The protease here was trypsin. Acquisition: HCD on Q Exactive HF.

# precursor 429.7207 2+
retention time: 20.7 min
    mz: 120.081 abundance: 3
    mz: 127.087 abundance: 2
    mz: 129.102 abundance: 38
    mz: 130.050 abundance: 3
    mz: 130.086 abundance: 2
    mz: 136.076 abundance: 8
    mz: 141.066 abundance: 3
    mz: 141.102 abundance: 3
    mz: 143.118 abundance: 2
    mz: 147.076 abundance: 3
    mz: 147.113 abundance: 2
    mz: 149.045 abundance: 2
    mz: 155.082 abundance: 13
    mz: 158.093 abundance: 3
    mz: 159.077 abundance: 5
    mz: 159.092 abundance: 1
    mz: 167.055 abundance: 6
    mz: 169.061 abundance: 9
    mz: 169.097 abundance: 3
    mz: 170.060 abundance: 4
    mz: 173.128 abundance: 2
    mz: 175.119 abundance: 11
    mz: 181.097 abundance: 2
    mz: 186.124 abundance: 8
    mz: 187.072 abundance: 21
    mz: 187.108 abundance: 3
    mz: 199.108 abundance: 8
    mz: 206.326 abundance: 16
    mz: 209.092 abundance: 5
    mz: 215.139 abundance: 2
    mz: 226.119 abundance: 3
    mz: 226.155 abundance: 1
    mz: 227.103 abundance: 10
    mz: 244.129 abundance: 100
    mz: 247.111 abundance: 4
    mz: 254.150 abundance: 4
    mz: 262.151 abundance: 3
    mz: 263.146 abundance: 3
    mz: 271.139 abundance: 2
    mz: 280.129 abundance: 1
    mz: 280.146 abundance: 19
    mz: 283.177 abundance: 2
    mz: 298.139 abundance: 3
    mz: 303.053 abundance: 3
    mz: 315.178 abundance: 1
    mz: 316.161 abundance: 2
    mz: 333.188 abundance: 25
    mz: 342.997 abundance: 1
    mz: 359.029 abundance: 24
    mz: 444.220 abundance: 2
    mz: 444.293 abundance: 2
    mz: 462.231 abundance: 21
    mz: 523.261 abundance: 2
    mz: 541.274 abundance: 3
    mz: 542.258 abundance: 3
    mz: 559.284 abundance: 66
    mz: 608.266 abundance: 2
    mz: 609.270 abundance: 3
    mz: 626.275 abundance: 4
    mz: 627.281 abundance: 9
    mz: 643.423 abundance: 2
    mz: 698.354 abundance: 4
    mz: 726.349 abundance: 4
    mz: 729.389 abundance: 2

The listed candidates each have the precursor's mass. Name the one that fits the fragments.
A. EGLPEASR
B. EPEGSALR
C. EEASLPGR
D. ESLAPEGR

A - EGLPEASR. How many b and y ions does each candidate match? 8 for A, 3 for B, 2 for C and 2 for D.

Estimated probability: 0.99
Peak annotations: 158.093 -> y1-NH3; 159.077 -> a2; 169.061 -> b2-H2O; 175.119 -> y1; 187.072 -> b2; 262.151 -> y2; 271.139 -> y5-H2O(2+); 280.129 -> int. PEA-H2O; 280.146 -> y5(2+); 298.139 -> int. PEA; 315.178 -> y3-H2O; 316.161 -> y3-NH3; 333.188 -> y3; 444.220 -> y4-H2O; 462.231 -> y4; 541.274 -> y5-H2O; 542.258 -> y5-NH3; 559.284 -> y5; 729.389 -> y7